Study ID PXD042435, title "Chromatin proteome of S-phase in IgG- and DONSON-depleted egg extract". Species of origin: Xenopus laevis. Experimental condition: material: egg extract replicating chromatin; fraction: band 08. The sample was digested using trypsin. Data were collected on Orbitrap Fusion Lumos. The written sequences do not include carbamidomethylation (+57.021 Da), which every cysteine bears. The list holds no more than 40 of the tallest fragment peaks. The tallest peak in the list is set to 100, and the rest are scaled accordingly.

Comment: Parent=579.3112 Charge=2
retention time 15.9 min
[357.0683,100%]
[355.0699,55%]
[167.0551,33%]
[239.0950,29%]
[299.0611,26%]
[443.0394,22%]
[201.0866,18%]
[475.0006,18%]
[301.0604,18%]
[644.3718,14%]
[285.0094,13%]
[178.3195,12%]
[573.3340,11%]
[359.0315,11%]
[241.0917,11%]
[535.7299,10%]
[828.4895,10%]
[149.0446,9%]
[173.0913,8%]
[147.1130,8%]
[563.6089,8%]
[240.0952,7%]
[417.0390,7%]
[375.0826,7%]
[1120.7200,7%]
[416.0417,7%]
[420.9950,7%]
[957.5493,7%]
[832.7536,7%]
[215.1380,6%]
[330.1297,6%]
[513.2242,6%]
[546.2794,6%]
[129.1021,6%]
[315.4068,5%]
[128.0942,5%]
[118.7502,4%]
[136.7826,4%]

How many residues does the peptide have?
Length: 11 residues.

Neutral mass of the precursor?
Applying (m/z − 1.00728) × 2 yields 1156.608 Da.

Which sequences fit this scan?
1. AEEALAAVQQK (99%)

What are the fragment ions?
y1 (147.1130), y5 (573.3340), y6 (644.3718), y8 (828.4895), b2 (201.0866), b3 (330.1297), y1-H2O (129.1021), a2 (173.0913)

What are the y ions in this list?
y1, y5, y6 and y8.

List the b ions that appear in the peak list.
b2 and b3.